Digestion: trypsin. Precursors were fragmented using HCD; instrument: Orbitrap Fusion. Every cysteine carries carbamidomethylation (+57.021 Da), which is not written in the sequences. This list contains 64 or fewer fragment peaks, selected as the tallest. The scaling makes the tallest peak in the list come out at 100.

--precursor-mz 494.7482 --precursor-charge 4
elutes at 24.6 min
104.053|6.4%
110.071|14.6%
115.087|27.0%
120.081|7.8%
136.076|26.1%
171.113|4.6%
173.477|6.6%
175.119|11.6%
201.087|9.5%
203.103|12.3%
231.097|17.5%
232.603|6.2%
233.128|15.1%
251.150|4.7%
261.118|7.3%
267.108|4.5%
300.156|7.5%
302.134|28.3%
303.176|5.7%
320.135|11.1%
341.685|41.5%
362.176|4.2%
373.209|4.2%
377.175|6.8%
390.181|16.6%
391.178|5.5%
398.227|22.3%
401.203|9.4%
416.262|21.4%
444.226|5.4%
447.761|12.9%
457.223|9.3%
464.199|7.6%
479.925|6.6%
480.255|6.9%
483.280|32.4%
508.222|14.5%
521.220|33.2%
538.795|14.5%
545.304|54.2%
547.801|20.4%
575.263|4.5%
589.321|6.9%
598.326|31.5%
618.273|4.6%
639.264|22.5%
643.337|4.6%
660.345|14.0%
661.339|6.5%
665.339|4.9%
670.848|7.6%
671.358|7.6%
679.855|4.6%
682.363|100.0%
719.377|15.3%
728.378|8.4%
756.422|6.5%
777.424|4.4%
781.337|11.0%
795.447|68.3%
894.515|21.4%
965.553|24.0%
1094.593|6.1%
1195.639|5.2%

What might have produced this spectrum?
M[Oxidation]K[GG]MPYTEAVIHEIQR [confident]

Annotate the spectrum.
m/z 104.053: imm M
m/z 110.071: imm H
m/z 136.076: imm Y
m/z 171.113: internal AV
m/z 175.119: y(1)
m/z 201.087: internal EA
m/z 203.103: internal TE-CO
m/z 231.097: internal TE
m/z 251.150: internal IH
m/z 261.118: b(3)^2+
m/z 267.108: internal HE
m/z 300.156: internal EAV
m/z 302.134: internal TEA
m/z 303.176: y(2)
m/z 341.685: y(5)^2+
m/z 390.181: b(2)
m/z 398.227: y(6)^2+
m/z 401.203: internal TEAV
m/z 416.262: y(3)
m/z 447.761: y(7)^2+
m/z 457.223: b(3)-CH4SO
m/z 483.280: y(8)^2+
m/z 521.220: b(3)
m/z 538.795: y(9)-H2O^2+
m/z 545.304: y(4)
m/z 547.801: y(9)^2+
m/z 589.321: y(10)-H2O^2+
m/z 598.326: y(10)^2+
m/z 618.273: b(4)
m/z 665.339: y(5)-NH3
m/z 670.848: y(11)-H2O^2+
m/z 679.855: y(11)^2+
m/z 682.363: y(5)
m/z 719.377: y(12)-H2O^2+
m/z 728.378: y(12)^2+
m/z 781.337: b(5)
m/z 795.447: y(6)
m/z 894.515: y(7)
m/z 965.553: y(8)
m/z 1094.593: y(9)
m/z 1195.639: y(10)

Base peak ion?
At m/z 682.363 the ion is y(5), which denotes the last 5 residues (HEIQR), charge 1+.

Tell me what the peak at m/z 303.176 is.
m/z 303.176 represents y(2), namely the last 2 residues (QR), charge 1+.